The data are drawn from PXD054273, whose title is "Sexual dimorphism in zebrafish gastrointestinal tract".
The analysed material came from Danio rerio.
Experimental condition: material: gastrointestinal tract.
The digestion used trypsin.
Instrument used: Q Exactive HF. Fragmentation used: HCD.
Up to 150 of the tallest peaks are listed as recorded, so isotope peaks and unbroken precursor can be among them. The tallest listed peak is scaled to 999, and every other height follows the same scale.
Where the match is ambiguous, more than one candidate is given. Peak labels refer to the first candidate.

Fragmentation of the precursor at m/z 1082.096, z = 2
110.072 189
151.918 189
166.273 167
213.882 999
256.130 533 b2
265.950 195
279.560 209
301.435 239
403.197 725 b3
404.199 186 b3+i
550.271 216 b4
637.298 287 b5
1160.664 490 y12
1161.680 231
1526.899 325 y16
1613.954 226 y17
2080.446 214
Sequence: [+27.9949]-NIFFSPVGISMALSLLAVGAK
Assignment confidence: 40%
Measured neutral mass: 2162.177 Da